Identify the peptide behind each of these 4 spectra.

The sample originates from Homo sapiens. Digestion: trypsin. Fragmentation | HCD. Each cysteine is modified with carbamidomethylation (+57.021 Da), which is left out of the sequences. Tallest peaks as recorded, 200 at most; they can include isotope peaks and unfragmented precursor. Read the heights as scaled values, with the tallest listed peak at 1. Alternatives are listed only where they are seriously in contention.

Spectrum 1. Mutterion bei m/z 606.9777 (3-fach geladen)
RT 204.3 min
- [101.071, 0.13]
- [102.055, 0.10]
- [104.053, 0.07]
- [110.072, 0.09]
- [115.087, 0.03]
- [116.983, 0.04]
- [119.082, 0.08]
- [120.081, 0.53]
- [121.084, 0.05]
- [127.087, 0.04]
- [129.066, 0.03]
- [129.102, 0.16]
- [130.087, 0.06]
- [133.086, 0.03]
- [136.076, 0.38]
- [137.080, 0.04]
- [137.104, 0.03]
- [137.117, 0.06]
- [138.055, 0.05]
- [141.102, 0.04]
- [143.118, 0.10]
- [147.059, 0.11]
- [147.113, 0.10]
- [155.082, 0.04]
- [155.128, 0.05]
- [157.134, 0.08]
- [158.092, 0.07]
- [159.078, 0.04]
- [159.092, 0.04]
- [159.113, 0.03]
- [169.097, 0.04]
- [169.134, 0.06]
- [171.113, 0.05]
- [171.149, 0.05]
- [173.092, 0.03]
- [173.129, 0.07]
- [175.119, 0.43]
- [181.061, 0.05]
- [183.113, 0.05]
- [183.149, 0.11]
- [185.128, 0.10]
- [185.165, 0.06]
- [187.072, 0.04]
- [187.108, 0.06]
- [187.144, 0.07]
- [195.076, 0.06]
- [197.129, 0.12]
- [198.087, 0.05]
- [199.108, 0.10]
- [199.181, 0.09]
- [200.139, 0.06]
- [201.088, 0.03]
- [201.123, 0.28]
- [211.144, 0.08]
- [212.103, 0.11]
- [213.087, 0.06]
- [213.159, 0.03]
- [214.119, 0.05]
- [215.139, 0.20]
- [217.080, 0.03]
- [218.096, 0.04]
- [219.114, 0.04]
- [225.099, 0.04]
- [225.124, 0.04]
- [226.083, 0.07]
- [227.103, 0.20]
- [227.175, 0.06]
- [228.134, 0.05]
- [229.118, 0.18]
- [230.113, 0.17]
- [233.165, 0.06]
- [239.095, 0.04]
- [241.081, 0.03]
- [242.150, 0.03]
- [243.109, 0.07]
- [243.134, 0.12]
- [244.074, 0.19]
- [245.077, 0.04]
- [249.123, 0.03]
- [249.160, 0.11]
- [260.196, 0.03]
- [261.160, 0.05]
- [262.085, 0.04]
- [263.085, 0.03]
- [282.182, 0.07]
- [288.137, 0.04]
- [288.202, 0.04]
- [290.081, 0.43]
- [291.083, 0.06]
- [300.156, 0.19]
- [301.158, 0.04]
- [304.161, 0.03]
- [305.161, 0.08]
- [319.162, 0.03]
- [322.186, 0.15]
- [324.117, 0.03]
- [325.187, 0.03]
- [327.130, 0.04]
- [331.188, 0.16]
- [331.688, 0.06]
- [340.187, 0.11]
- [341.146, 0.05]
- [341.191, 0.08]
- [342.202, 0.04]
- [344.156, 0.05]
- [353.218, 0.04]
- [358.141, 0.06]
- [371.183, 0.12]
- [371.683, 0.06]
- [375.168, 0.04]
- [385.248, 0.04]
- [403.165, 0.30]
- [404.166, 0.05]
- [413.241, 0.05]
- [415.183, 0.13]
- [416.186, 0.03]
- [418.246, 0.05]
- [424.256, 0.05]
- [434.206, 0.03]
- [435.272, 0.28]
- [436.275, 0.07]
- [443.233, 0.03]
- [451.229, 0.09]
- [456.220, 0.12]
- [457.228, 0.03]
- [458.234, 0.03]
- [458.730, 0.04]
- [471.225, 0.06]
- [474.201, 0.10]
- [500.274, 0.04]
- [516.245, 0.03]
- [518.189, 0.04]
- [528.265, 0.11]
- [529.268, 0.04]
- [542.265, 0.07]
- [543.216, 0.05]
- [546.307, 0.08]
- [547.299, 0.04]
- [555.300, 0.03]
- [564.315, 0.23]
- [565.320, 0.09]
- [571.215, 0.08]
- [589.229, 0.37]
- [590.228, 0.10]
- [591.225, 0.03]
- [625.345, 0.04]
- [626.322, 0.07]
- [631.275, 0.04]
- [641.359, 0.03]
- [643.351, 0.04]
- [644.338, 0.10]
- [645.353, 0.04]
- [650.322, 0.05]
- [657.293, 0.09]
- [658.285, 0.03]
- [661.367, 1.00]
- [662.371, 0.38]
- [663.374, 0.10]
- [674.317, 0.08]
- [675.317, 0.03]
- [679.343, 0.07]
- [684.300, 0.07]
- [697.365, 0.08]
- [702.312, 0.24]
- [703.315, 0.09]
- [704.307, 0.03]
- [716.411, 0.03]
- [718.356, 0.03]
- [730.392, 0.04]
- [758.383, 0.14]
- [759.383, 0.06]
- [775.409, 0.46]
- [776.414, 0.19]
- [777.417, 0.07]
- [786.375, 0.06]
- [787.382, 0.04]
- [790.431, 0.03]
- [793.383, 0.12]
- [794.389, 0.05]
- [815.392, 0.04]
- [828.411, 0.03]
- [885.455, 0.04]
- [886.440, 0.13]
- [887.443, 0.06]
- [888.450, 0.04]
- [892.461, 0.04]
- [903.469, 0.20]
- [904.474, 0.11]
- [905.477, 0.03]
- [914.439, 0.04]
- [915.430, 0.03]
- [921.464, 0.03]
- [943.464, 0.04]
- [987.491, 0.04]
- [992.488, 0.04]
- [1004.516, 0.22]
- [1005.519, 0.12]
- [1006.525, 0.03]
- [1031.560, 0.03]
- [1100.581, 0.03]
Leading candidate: [Carbamyl]-MDLADLLTQNPELFR
Estimated confidence: 0.99
Elemental formula: C79H127N21O26S
Share of listed intensity explained: 64%
Neutral mass: 1817.911 Da
Order not shown by the fragments: M1-D2
Ions assigned:
- 101.07: immonium Q
- 102.06: immonium E
- 104.05: immonium M
- 120.08: immonium F
- 121.08: immonium F iso1
- 147.06: a1
- 157.13: LA-CO internal
- 158.09: y1-NH3
- 175.12: y1
- 185.13: LA internal
- 187.07: AD internal
- 187.14: LT-CO internal
- 197.13: LT-H2O internal
- 199.11: PE-CO internal
- 199.18: LL-CO internal
- 201.12: DL-CO internal
- 212.10: NP internal
- 215.14: LT internal
- 225.12: EL-H2O internal
- 227.10: PE internal
- 227.18: LL internal
- 229.12: DL internal
- 230.11: TQ internal
- 233.17: LF-CO internal
- 243.11: QN internal
- 243.13: EL internal
- 261.16: LF internal
- 262.09: a2
- 290.08: b2
- 291.08: b2 iso1
- 300.16: DLA internal
- 301.16: DLA internal iso1
- 305.16: y2-NH3
- 322.19: y2
- 331.19: y5++
- 331.69: y5++ iso1
- 340.19: PEL internal
- 341.15: NPE internal
- 342.20: DLL internal
- 344.16: TQN internal
- 375.17: a3
- 403.17: b3
- 404.17: b3 iso1
- 413.24: LADL internal
- 415.18: DLAD internal
- 416.19: DLAD internal iso1
- 418.25: y3-NH3
- 435.27: y3
- 436.28: y3 iso1
- 443.23: y7-H2O++
- 474.20: b4
- 546.31: y4-H2O
- 564.32: y4
- 565.32: y4 iso1
- 571.22: b5-H2O
- 589.23: b5
- 590.23: b5 iso1
- 643.35: y5-H2O
- 644.34: y5-NH3
- 661.37: y5
- 662.37: y5 iso1
- 663.37: y5 iso2
- 674.32: a6
- 675.32: a6 iso1
- 684.30: b6-H2O
- 702.31: b6
- 703.32: b6 iso1
- 758.38: y6-NH3
- 759.38: y6-NH3 iso1
- 775.41: y6
- 776.41: y6 iso1
- 777.42: y6 iso2
- 815.39: b7
- 885.46: y7-H2O
- 886.44: y7-NH3
- 887.44: y7-NH3 iso1
- 888.45: y7-NH3 iso2
- 903.47: y7
- 904.47: y7 iso1
- 905.48: y7 iso2
- 987.49: y8-NH3
- 1004.52: y8
- 1005.52: y8 iso1
- 1006.53: y8 iso2
- 1100.58: y9-NH3

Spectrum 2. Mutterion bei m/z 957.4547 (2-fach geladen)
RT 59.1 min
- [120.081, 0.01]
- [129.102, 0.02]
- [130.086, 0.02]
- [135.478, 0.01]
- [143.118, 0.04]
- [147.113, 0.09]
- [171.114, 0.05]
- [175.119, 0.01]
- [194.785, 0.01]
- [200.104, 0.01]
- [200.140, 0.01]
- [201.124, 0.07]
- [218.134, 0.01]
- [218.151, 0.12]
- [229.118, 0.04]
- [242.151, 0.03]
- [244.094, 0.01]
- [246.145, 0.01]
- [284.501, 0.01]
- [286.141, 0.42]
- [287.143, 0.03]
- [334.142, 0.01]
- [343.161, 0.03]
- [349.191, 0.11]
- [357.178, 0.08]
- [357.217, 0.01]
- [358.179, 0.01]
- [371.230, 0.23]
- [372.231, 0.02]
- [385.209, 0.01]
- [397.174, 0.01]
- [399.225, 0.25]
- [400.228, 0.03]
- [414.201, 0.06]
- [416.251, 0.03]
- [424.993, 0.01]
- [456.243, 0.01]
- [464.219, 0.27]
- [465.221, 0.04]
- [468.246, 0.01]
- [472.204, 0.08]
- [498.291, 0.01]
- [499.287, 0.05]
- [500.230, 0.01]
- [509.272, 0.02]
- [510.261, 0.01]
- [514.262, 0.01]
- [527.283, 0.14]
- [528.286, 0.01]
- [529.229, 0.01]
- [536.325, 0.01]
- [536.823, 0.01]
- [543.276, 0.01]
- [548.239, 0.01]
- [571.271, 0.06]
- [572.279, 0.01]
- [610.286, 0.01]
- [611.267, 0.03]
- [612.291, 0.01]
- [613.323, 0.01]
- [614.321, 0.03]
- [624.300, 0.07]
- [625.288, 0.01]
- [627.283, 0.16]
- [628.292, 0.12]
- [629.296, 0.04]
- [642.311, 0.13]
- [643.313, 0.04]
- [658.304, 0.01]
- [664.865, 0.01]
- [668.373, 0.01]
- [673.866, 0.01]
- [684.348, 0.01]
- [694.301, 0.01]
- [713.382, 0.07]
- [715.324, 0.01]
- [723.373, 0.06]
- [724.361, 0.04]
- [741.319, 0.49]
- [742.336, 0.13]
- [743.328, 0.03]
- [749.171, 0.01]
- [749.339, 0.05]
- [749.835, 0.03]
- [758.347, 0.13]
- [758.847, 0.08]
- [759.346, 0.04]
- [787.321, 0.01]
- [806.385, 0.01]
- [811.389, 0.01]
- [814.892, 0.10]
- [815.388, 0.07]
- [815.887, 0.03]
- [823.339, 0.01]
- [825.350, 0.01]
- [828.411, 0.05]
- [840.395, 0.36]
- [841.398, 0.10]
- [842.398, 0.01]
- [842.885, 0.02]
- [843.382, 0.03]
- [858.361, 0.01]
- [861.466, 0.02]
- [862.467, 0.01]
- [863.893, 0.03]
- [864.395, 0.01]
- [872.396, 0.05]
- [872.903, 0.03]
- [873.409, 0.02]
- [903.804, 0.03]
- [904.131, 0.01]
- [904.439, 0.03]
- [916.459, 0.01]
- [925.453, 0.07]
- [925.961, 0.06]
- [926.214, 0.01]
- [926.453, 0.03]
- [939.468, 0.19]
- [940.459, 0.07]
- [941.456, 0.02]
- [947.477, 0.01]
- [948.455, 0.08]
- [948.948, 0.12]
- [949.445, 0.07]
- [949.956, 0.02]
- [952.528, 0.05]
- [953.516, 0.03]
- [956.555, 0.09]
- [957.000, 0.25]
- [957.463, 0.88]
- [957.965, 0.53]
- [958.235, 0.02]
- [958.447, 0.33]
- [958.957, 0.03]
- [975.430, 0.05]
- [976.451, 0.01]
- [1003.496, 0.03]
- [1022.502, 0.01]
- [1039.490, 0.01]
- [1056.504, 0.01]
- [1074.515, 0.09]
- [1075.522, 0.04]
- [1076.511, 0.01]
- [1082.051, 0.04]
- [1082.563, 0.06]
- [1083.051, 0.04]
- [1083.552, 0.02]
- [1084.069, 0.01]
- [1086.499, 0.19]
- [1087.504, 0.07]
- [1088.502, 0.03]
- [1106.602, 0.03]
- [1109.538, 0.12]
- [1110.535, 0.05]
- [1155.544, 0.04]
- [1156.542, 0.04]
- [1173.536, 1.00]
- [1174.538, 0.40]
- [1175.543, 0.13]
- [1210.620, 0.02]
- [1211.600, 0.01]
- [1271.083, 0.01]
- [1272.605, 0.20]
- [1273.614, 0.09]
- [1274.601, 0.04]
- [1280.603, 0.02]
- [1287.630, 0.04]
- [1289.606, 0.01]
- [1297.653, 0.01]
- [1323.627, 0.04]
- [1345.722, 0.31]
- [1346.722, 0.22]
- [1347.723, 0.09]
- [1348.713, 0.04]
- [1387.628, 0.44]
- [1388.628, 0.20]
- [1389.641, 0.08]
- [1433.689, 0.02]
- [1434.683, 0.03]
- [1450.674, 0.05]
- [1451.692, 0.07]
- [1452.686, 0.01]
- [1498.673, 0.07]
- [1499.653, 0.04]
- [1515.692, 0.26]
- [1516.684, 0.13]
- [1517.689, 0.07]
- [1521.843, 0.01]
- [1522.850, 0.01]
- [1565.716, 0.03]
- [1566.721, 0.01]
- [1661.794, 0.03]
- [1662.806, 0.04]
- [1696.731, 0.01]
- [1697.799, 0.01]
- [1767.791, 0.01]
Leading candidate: GIDIQDVSM[Oxidation]VVNYDMAK
Estimated confidence: 0.99
Elemental formula: C81H132N20O29S2
Share of listed intensity explained: 66%
Neutral mass: 1912.895 Da
Order not shown by the fragments: G1-I2
Ions assigned:
- 129.10: y1-H2O
- 130.09: y1-NH3
- 143.12: a2
- 147.11: y1
- 171.11: b2
- 200.14: y2-H2O
- 201.12: y2-NH3
- 218.15: y2
- 229.12: ID internal
- 242.15: IQ internal
- 244.09: QD internal
- 286.14: b3
- 287.14: b3 iso1
- 334.14: VSM[Oxidation] internal
- 343.16: QDV internal
- 349.19: y3
- 357.18: DIQ internal
- 358.18: DIQ internal iso1
- 371.23: a4
- 372.23: a4 iso1
- 399.23: b4
- 400.23: b4 iso1
- 456.24: IQDV internal
- 464.22: y4
- 465.22: y4 iso1
- 472.20: DIQD internal
- 499.29: a5
- 509.27: b5-H2O
- 510.26: b5-NH3
- 527.28: b5
- 528.29: b5 iso1
- 624.30: b6-H2O
- 625.29: b6-NH3
- 627.28: y5
- 628.29: y5 iso1
- 629.30: y5 iso2
- 642.31: b6
- 643.31: b6 iso1
- 723.37: b7-H2O
- 724.36: b7-NH3
- 741.32: y6
- 749.34: y13-H2O++
- 749.84: y13-H2O++ iso1
- 758.35: y13++
- 758.85: y13++ iso1
- 759.35: y13++ iso2
- 811.39: b8-NH3
- 814.89: y14++
- 815.39: y14++ iso1
- 815.89: y14++ iso2
- 828.41: b8
- 840.40: y7
- 841.40: y7 iso1
- 842.40: y7 iso2
- 863.89: y15-NH3++
- 864.40: y15-NH3++ iso1
- 872.40: y15++
- 872.90: y15++ iso1
- 873.41: y15++ iso2
- 925.45: prec-CH4SO++
- 925.96: prec-CH4SO++ iso1
- 939.47: y8
- 948.46: prec-H2O++
- 948.95: prec-NH3++
- 949.45: prec-NH3++ iso1
- 1022.50: y9-CH4SO
- 1056.50: b10-H2O
- 1074.52: b10
- 1075.52: b10 iso1
- 1086.50: y9
- 1087.50: y9 iso1
- 1088.50: y9 iso2
- 1109.54: y10-CH4SO
- 1110.54: y10-CH4SO iso1
- 1173.54: y10
- 1174.54: y10 iso1
- 1175.54: y10 iso2
- 1272.61: y11
- 1273.61: y11 iso1
- 1287.63: b12
- 1323.63: y12-CH4SO
- 1387.63: y12
- 1388.63: y12 iso1
- 1389.64: y12 iso2
- 1451.69: y13-CH4SO
- 1452.69: y13-CH4SO iso1
- 1498.67: y13-NH3
- 1515.69: y13
- 1516.68: y13 iso1
- 1517.69: y13 iso2
- 1565.72: b14
- 1566.72: b14 iso1
- 1767.79: b16

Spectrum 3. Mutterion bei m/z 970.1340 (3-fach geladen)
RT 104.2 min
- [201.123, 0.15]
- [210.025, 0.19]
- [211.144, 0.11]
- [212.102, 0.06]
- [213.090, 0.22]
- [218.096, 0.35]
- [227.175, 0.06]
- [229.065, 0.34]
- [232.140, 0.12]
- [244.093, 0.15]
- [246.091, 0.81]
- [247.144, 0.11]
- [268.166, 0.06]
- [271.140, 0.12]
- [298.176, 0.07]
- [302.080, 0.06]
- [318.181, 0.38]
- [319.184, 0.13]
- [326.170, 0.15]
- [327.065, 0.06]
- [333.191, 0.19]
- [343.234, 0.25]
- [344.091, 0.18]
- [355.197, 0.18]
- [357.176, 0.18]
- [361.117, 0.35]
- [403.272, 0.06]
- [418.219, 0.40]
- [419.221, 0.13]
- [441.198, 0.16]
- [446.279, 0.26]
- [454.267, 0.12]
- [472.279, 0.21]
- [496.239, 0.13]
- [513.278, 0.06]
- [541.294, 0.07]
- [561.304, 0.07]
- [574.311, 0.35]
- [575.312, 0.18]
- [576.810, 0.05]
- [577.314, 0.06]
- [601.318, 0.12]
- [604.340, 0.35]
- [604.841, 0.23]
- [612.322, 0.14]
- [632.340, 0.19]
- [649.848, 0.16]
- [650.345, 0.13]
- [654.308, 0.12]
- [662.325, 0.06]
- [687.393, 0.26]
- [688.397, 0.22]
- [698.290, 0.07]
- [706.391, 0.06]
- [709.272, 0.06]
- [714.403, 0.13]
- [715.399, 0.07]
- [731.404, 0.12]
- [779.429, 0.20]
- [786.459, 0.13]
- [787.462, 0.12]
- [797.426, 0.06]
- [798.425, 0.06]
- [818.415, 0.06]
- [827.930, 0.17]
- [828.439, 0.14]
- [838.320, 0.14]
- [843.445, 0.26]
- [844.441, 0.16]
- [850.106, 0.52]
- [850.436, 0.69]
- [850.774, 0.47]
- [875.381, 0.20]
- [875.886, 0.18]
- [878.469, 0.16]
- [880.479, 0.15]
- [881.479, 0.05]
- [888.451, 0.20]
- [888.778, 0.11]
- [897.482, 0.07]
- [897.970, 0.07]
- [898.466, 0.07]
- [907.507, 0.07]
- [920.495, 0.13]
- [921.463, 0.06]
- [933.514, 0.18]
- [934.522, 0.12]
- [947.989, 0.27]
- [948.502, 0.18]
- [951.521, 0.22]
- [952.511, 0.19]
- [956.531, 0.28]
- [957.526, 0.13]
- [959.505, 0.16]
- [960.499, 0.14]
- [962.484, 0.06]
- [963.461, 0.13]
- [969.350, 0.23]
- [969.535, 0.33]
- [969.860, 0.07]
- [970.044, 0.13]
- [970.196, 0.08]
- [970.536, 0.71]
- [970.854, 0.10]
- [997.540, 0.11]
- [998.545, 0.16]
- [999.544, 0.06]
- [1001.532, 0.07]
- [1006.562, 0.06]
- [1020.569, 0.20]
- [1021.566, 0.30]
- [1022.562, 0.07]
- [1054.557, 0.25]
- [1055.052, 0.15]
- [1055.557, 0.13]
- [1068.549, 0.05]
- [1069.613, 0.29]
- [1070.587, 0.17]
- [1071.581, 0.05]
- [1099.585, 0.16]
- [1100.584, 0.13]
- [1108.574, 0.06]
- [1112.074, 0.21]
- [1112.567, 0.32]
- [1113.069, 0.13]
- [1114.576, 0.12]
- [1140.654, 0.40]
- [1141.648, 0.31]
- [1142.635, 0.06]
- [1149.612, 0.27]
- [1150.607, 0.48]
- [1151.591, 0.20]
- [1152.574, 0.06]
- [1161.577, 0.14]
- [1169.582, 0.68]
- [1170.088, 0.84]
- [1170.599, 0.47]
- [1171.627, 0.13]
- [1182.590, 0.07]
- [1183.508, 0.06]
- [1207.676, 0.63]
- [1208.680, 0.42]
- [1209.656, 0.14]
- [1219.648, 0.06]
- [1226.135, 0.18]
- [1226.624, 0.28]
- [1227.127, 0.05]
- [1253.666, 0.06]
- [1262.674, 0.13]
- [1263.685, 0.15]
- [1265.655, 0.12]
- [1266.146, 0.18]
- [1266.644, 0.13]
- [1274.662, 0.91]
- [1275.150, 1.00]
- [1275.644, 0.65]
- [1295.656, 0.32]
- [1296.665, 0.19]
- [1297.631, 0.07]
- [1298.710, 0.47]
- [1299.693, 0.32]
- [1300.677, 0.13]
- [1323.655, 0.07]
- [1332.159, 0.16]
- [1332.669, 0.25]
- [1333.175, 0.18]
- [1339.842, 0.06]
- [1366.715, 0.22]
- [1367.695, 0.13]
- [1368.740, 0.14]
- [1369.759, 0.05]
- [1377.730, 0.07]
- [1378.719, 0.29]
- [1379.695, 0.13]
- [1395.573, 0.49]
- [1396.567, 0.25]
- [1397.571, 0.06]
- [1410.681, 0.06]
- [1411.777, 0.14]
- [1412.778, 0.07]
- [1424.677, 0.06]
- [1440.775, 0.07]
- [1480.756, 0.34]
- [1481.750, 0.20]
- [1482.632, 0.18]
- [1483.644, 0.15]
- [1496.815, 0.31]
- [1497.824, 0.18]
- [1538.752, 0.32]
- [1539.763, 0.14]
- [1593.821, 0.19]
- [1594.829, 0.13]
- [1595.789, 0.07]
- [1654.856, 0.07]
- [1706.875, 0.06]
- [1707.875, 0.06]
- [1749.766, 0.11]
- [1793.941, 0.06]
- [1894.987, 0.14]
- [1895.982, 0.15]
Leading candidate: NMDPLN[Deamidated]DNVTSLLNASSDKFVADLWK
Estimated confidence: 0.98
Elemental formula: C127H198N32O44S
Share of listed intensity explained: 36%
Neutral mass: 2907.380 Da
Order not shown by the fragments: N1-M2, S11-L12, S16-D18, W25-K26
Ions assigned:
- 218.10: a2
- 229.07: b2-NH3
- 246.09: b2
- 318.18: FVA internal
- 319.18: FVA internal iso1
- 326.17: DPL internal
- 333.19: y2
- 344.09: b3-NH3
- 361.12: b3
- 441.20: DPLN[Deamidated] internal
- 446.28: y3
- 561.30: y4
- 632.34: y5
- 654.31: PLN[Deamidated]DNV internal
- 731.40: y6
- 797.43: y14++
- 850.11: y23+++
- 850.44: y23+++ iso1
- 850.77: y23+++ iso2
- 878.47: y7
- 888.45: y24+++
- 888.78: y24+++ iso1
- 897.48: y16++
- 947.99: y17++
- 997.54: y18++
- 1006.56: y8
- 1054.56: y19++
- 1055.05: y19++ iso1
- 1055.56: y19++ iso2
- 1112.07: y20++
- 1112.57: y20++ iso1
- 1113.07: y20++ iso2
- 1169.58: y21++
- 1170.09: y21++ iso1
- 1170.60: y21++ iso2
- 1226.14: y22++
- 1265.66: y23-H2O++
- 1274.66: y23++
- 1295.66: y11
- 1296.67: y11 iso1
- 1323.66: y24-NH3++
- 1332.16: y24++
- 1332.67: y24++ iso1
- 1333.18: y24++ iso2
- 1366.72: y12
- 1410.68: b13-H2O
- 1480.76: y13
- 1481.75: y13 iso1
- 1593.82: y14
- 1594.83: y14 iso1
- 1793.94: y16
- 1894.99: y17
- 1895.98: y17 iso1

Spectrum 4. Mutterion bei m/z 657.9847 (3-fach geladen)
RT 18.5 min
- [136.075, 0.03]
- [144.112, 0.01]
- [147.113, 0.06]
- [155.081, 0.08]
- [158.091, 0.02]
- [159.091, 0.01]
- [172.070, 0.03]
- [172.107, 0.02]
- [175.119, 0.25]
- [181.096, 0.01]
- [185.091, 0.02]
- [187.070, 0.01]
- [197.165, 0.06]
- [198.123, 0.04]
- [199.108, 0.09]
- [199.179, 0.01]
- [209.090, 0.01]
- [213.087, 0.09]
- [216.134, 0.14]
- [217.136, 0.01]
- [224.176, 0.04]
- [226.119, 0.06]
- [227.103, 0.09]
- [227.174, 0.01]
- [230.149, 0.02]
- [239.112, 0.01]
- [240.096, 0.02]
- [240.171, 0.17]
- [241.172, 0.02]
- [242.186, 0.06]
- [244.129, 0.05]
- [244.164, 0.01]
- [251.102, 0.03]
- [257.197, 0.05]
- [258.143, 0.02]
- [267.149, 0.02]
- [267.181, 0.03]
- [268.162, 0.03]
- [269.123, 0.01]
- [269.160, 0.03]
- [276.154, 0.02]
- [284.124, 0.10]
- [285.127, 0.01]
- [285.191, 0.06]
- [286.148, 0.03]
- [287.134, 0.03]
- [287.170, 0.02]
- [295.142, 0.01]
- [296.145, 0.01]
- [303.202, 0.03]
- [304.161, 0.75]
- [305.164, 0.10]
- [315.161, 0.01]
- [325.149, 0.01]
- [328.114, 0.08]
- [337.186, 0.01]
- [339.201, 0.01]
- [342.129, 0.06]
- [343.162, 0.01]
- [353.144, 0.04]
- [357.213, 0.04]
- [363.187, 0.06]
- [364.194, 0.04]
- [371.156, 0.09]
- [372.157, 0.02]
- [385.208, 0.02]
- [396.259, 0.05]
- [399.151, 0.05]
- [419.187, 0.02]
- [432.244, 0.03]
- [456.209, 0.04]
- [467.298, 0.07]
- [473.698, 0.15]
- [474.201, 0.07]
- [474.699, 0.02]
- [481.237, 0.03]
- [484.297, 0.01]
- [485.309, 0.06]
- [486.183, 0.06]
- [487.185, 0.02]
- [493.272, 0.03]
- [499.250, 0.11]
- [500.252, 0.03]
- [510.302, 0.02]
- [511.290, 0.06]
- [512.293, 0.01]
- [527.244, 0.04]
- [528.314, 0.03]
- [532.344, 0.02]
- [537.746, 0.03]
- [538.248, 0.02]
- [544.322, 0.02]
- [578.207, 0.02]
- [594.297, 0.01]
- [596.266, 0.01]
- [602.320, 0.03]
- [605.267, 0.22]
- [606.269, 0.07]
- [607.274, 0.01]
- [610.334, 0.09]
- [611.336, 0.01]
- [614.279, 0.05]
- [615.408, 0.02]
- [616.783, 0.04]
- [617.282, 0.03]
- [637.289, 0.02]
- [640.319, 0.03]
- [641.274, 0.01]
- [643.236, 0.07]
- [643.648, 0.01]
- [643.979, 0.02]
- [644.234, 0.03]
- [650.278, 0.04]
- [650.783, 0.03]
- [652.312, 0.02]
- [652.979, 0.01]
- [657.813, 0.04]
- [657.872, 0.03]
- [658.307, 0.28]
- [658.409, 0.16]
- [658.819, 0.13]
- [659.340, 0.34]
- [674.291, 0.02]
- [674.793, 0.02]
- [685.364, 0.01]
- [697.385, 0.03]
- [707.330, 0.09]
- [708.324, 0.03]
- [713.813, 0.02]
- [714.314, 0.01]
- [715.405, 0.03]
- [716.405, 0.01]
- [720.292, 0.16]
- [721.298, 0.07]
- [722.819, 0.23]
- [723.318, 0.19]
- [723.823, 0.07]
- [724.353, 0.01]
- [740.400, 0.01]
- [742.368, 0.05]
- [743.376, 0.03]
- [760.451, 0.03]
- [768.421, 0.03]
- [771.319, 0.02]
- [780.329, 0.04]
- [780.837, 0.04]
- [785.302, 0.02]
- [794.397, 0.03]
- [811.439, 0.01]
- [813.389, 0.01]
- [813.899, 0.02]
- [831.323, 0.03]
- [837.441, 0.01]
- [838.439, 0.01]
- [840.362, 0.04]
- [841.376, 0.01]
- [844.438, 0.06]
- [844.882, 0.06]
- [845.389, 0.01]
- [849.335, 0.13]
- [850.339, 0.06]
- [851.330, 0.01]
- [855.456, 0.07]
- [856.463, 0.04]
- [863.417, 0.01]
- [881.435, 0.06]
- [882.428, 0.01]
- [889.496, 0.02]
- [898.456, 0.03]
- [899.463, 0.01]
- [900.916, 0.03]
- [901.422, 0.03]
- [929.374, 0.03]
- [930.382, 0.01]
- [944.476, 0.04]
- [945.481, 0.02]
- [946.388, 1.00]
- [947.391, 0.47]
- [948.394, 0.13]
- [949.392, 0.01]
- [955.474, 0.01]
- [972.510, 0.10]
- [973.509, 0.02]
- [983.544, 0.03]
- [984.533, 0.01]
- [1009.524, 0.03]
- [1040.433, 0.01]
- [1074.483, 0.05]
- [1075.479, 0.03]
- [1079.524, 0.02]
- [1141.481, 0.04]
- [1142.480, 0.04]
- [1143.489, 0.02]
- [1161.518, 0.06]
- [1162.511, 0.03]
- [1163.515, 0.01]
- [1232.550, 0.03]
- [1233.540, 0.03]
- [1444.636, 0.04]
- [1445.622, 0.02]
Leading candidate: [Carbamyl]-KIKDPDASKPEDWDER
Estimated confidence: 0.99
Elemental formula: C84H130N24O31
Share of listed intensity explained: 63%
Neutral mass: 1970.932 Da
Order not shown by the fragments: none
Ions assigned:
- 144.11: a1
- 158.09: y1-NH3
- 159.09: immonium W
- 172.11: b1
- 175.12: y1
- 185.09: DP-CO internal
- 187.07: DA internal
- 198.12: SK-H2O internal
- 199.11: PE-CO internal
- 209.09: PE-H2O internal
- 213.09: DP internal
- 216.13: SK internal
- 217.14: SK internal iso1
- 227.10: PE internal
- 242.19: IK internal
- 244.13: KD internal
- 257.20: a2
- 267.18: b2-H2O
- 268.16: b2-NH3
- 269.16: ASK-H2O internal
- 284.12: PDA internal
- 285.13: PDA internal iso1
- 285.19: b2
- 286.15: y2-H2O
- 287.13: y2-NH3
- 287.17: ASK internal
- 304.16: y2
- 305.16: y2 iso1
- 328.11: DPD internal
- 342.13: PED internal
- 357.21: IKD internal
- 371.16: PDAS internal
- 372.16: PDAS internal iso1
- 396.26: b3-NH3
- 399.15: DPDA internal
- 419.19: y3
- 456.21: KDPD internal
- 473.70: y7++
- 474.20: y7++ iso1
- 474.70: y7++ iso2
- 499.25: PDASK internal
- 500.25: PDASK internal iso1
- 510.30: b4-H2O
- 511.29: b4-NH3
- 512.29: b4-NH3 iso1
- 528.31: b4
- 537.75: y8++
- 538.25: y8++ iso1
- 605.27: y4
- 606.27: y4 iso1
- 607.27: y4 iso2
- 616.78: y10++
- 617.28: y10++ iso1
- 643.24: PEDWD internal
- 644.23: PEDWD internal iso1
- 652.31: prec-NH3+++
- 674.29: y11++
- 674.79: y11++ iso1
- 713.81: y12-H2O++
- 714.31: y12-H2O++ iso1
- 720.29: y5
- 721.30: y5 iso1
- 722.82: y12++
- 723.32: y12++ iso1
- 723.82: y12++ iso2
- 740.40: b6
- 771.32: y13-H2O++
- 780.33: y13++
- 780.84: y13++ iso1
- 794.40: b7-NH3
- 811.44: b7
- 831.32: y6-H2O
- 849.34: y6
- 850.34: y6 iso1
- 881.44: b8-NH3
- 898.46: b8
- 899.46: b8 iso1
- 900.92: y15++
- 901.42: y15++ iso1
- 946.39: y7
- 947.39: y7 iso1
- 948.39: y7 iso2
- 949.39: y7 iso3
- 1009.52: b9-NH3
- 1074.48: y8
- 1075.48: y8 iso1
- 1161.52: y9
- 1162.51: y9 iso1
- 1163.52: y9 iso2
- 1232.55: y10
- 1444.64: y12